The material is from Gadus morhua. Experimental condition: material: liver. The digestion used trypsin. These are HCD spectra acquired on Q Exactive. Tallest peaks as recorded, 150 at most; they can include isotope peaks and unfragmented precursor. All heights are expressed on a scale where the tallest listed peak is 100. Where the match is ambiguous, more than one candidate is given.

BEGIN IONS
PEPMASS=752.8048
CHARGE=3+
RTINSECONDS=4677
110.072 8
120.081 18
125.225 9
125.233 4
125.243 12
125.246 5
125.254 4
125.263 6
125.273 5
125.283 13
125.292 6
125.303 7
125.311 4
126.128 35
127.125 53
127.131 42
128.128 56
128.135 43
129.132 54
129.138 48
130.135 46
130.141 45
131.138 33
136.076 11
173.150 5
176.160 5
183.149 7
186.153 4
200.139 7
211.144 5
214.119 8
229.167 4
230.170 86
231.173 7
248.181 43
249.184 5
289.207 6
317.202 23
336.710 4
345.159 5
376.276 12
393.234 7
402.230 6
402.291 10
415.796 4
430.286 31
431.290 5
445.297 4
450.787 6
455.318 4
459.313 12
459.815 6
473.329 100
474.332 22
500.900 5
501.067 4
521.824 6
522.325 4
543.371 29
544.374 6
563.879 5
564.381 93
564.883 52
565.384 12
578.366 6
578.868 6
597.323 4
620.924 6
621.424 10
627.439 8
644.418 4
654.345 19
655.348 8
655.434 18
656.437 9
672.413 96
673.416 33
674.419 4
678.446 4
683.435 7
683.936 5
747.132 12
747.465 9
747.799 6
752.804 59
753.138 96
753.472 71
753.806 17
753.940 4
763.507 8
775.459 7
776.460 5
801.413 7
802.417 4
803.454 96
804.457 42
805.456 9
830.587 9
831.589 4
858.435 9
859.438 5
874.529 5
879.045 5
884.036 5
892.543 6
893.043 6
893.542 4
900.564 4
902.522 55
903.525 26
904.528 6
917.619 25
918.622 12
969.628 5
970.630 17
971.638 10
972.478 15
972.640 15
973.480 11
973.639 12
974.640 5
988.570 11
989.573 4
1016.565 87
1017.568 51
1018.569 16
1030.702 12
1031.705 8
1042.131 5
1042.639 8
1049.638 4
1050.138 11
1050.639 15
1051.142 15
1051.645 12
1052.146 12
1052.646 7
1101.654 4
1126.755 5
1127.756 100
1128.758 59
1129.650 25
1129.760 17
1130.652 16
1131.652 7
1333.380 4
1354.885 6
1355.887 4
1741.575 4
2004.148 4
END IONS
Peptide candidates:
* (+229.16)-SILEMVNIPLSK(+229.16)PK(+229.16) (confidence 0.99)
Elemental formula: C95[13C]12H185N20[15N]3O26S; Theoretical neutral mass: 2255.3895 Da; Precursor mass error: +1.3 ppm; Explained intensity: 80%
Peak identities:
* 376.276 = y1
* 473.329 = y2
* 830.587 = y3
* 415.796 = y3^2
* 917.619 = y4
* 459.313 = y4^2
* 1030.702 = y5
* 1127.756 = y6
* 564.381 = y6^2
* 620.924 = y7^2
* 1354.885 = y8
* 317.202 = b1
* 430.286 = b2
* 543.371 = b3
* 672.413 = b4
* 803.454 = b5
* 902.522 = b6
* 1016.565 = b7
* 1129.650 = b8
* 892.543 = b12^2
* 455.318 = y2-H2O
* 884.036 = b12-NH3^2
* 289.207 = a1
* 402.291 = a2
* 644.418 = a4
* 775.459 = a5
* 874.529 = a6
* 988.570 = a7
* 1101.654 = a8
* 747.132 = parent-NH3^3
* 752.804 = parent^3
* 183.149 = int(IP-CO)
* 211.144 = int(IP)
* 214.119 = int(VN)
* 345.159 = int(MVN)
* 445.297 = int(SK(+229.16))
* 655.434 = int(PLSK(+229.16))
* 230.170 = whole tag
* 126.128 = reporter
* 127.125 = reporter
* 127.131 = reporter
* 128.128 = reporter
* 128.135 = reporter
* 129.132 = reporter
* 129.138 = reporter
* 130.135 = reporter
* 130.141 = reporter
* 131.138 = reporter
* 231.173 = whole tag 13C
* 431.290 = b2 13C
* 459.815 = y4^2 13C
* 474.332 = y2 13C
* 544.374 = b3 13C
* 564.883 = y6^2 13C
* 565.384 = y6^2 13C2
* 621.424 = y7^2 13C
* 656.437 = int(PLSK(+229.16)) 13C
* 673.416 = b4 13C
* 674.419 = b4 13C2
* 747.465 = parent-NH3^3 13C
* 747.799 = parent-NH3^3 13C2
* 753.138 = parent^3 13C
* 753.472 = parent^3 13C2
* 753.806 = parent^3 13C3
* 776.460 = a5 13C
* 804.457 = b5 13C
* 805.456 = b5 13C2
* 831.589 = y3 13C
* 893.043 = b12^2 13C
* 893.542 = b12^2 13C2
* 903.525 = b6 13C
* 904.528 = b6 13C2
* 918.622 = y4 13C
* 989.573 = a7 13C
* 1017.568 = b7 13C
* 1018.569 = b7 13C2
* 1031.705 = y5 13C
* 1128.758 = y6 13C
* 1129.760 = y6 13C2
* 1130.652 = b8 13C
* 1131.652 = b8 13C2
* 1355.887 = y8 13C